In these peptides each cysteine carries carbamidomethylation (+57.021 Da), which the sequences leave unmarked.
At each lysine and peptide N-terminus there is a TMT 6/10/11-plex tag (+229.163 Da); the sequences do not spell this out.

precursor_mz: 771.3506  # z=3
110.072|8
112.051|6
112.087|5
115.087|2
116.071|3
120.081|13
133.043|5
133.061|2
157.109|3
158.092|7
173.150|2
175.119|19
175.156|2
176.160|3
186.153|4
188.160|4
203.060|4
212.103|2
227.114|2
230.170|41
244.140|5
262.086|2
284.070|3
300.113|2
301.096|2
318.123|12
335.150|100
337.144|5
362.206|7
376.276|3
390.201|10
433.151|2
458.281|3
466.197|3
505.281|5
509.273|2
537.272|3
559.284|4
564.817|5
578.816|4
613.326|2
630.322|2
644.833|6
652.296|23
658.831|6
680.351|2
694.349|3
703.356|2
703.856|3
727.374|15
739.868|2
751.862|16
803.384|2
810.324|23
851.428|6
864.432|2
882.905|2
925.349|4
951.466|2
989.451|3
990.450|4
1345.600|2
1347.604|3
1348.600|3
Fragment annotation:
175.119,y(1)
335.150,y(2)
810.324,y(6)
925.349,y(7)
390.201,b(1)
537.272,b(2)
652.296,b(3)
505.281,b(4)^2+
578.816,b(5)^2+
658.831,b(6)^2+
694.349,b(7)^2+
751.862,b(8)^2+
989.451,b(12)^2+
157.109,y(1)-H2O
158.092,y(1)-NH3
318.123,y(2)-NH3
433.151,y(3)-NH3
362.206,a(1)
509.273,a(2)
262.086,internal TC
112.087,immonium R-NH3
120.081,immonium F
133.043,immonium C(cam)
230.170,whole tag
Plausible peptides:
  CFDKFCAN(deam)TCVDCR (0.99)
Mods: deamidation on N8
Theoretical neutral mass: 2311.0260 Da
Intensity explained: 70%
Backbone bonds with an ion: 10 of 13
Protein match: Four and a half LIM domains protein 1 (Fhl1, P97447)
Residues: 31-44
Observed mass: 2311.030 Da
Stretches of unproven order: T9-D12

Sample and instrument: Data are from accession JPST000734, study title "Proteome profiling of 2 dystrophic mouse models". Taxonomy: Mus musculus. Sample details: strain: C57BL/6 background; material: tibialis anterior muscle; health: mixed: healthy and Duchenne muscular dystrophy models; time: 16 weeks of age; multiplexed genotypes: wild type, mdx, mdx52 (3 mice each); fraction: IEF fraction 30. Peptides were generated by digestion with trypsin. MS instrument: Q Exactive | fragmentation: HCD.